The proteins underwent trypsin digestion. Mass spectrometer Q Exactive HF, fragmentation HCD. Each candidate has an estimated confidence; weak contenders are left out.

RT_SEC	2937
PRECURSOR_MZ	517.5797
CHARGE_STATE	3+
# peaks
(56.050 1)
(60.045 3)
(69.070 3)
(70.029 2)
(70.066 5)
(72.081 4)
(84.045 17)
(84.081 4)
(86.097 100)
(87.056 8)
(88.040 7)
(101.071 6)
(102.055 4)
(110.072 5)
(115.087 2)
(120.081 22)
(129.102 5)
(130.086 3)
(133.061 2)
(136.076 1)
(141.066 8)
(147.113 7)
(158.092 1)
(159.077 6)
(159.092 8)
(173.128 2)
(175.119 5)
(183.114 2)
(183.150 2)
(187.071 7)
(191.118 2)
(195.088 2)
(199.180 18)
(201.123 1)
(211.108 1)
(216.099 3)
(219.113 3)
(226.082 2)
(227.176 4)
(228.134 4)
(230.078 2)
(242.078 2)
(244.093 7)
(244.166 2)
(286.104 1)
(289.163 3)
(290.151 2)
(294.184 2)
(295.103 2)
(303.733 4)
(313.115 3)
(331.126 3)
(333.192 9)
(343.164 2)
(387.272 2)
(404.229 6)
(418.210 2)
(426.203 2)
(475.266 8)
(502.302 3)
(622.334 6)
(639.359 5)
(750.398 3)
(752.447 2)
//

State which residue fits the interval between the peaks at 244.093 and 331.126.
The separation is 87.033, consistent with serine (S) at residue mass 87.032.

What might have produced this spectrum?
ADGSLNDQGAFAAWK
Confidence: near certain
Not ruled out: none

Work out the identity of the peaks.
147.11 y1
333.19 y2
404.23 y3
475.27 y4
622.33 y5
750.40 y7
187.07 b2
244.09 b3
331.13 b4
129.10 y1-H2O
130.09 y1-NH3
226.08 b3-H2O
313.12 b4-H2O
159.08 a2
216.10 a3
173.13 internal SL-CO
183.11 internal SL-H2O
191.12 internal AF-CO
201.12 internal SL
219.11 internal AF
228.13 internal LN
230.08 internal ND
290.15 internal AFA
60.05 imm(S)
84.05 imm(Q-NH3)
84.08 imm(K-NH3)
86.10 imm(L/I)
87.06 imm(N)
88.04 imm(D)
101.07 imm(Q)
120.08 imm(F)
159.09 imm(W)

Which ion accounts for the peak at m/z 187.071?
Ion: b2. m/z: 187.071. Corresponds to the first 2 residues (AD), charge 1+.

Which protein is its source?
Amino acid ABC transporter substrate-binding protein (FTRO_0041350, A0A3F3H1B6), residues 184 to 198.